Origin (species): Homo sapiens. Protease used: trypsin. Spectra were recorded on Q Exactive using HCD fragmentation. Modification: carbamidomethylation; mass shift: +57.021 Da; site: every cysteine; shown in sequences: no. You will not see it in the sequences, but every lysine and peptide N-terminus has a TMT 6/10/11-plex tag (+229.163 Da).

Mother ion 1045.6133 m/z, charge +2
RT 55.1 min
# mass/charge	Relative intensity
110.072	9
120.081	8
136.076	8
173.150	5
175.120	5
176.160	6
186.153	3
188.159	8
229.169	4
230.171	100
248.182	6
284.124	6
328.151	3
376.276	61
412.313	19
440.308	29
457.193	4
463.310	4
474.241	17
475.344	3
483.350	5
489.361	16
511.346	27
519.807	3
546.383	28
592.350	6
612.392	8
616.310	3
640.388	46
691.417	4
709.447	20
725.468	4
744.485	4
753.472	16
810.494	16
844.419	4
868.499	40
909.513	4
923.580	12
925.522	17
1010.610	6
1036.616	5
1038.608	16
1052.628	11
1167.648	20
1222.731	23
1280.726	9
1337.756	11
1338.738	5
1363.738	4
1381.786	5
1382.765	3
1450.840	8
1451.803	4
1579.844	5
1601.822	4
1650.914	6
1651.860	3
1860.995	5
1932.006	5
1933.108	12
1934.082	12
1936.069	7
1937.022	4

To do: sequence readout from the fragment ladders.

Precursor (2+) at m/z 1045.6133: neutral mass 2089.212 Da.

y ladder from the C-terminus, baseline water + proton = 19.018:
y1 376.276: +357.258 = K(+229.16)
y2 489.361: +113.085 = L/I
y3 546.383: +57.022 = G
y4 709.447: +163.064 = Y
y5 810.494: +101.047 = T
y6 923.580: +113.086 = L/I
y7 1052.628: +129.048 = E
y9 1222.731: +170.103 = possibly A + V, or G + L/I
y10 1337.756: +115.025 = D
y11 1450.840: +113.084 = L/I
y13 1650.914: +200.074 = possibly A + E
What remains between the final y ion and the whole peptide (MH+)? 439.31 = possibly L/I + P, after taking off the terminal +229.16

From the N-terminus, the b series, with one proton (1.007) as its origin:
b2 440.308: +439.301 = possibly L/I + P, after taking off the terminal +229.16
b3 511.346: +71.038 = A
b4 640.388: +129.042 = E
b5 753.472: +113.084 = L/I
b6 868.499: +115.027 = D
b7 925.522: +57.023 = G
b8 1038.608: +113.086 = L/I
b9 1167.648: +129.040 = E
b10 1280.726: +113.078 = L/I
b11 1381.786: +101.060 = T

Partial sequence: <439.301>AELDGLELTYGLK. Any L could be I.

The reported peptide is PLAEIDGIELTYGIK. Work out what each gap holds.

439.301 = (tmt)-PL (calculated 439.300)
Total: 2089.208 Da calculated, 2089.212 Da from the precursor.

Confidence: 0.99
Annotated peaks:
376.276: y1
489.361: y2
546.383: y3
709.447: y4
810.494: y5
923.580: y6
1052.628: y7
1222.731: y9
1337.756: y10
1450.840: y11
1650.914: y13
440.308: b2
511.346: b3
640.388: b4
753.472: b5
868.499: b6
925.522: b7
1038.608: b8
1167.648: b9
1280.726: b10
1381.786: b11
412.313: a2
483.350: a3
612.392: a4
1010.610: a8
1036.616: precursor-H2O++
136.076: Y immonium
230.171: cleaved tag